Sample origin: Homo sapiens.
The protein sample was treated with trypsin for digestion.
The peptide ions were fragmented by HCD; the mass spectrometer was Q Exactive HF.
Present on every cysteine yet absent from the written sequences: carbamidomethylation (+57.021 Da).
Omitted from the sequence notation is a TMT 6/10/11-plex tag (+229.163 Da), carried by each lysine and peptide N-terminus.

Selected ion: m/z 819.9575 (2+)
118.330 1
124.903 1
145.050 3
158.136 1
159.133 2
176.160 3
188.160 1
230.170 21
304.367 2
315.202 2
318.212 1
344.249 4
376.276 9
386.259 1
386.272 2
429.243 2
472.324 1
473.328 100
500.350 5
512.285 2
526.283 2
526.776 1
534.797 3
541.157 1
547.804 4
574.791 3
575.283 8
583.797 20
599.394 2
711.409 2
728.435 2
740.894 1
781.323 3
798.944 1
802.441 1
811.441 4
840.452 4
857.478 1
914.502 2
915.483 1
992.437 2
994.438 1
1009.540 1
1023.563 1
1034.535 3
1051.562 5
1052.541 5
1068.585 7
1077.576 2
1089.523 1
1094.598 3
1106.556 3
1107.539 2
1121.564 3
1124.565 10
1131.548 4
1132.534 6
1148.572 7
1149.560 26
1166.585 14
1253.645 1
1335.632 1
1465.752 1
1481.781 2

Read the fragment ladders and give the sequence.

The precursor, m/z 819.9575 with charge state 2+, has neutral mass 1637.900 Da.

Here is the y series, read from the C-terminus and starting from water plus a proton (19.018):
y1 376.276: +357.258 = K(+229.16)
y2 473.328: +97.052 = P
y? 1253.645: +780.317 = residues not identified by this step
Beyond the last y ion, up to the whole peptide (MH+): 385.26 = R with the terminal +229.16

b series, read from the N-terminus, beginning at a proton (1.007):
b1 386.272: +385.265 = R with the terminal +229.16
b3 599.394: +213.122 = a gap consistent with G + R, or N + V
b4 728.435: +129.041 = E
b5 857.478: +129.043 = E
b6 914.502: +57.024 = G
b7 1051.562: +137.060 = H
b8 1166.585: +115.023 = D
MH+ - H2O - last b ion: 454.31 = a gap consistent with K(+229.16) + P

Combined: R[213.122 Da]EEGHDPK. These steps give only the mass of each gap.

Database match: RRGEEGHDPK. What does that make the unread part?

213.122: RG, 213.123 by calculation
Total: 1637.900 Da calculated, 1637.900 Da from the precursor.

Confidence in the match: very high
Peak labels:
y1	376.276
y2	473.328
y9	1253.645
b1	386.272
b3	599.394
b4	728.435
b5	857.478
b5++	429.243
b6	914.502
b7	1051.562
b7++	526.283
b8	1166.585
b8++	583.797
b4-NH3	711.409
b5-NH3	840.452
b7-NH3	1034.535
b8-H2O	1148.572
b8-NH3	1149.560
b8-H2O++	574.791
b8-NH3++	575.283
a7	1023.563
parent-NH3++	811.441
tag ion	230.170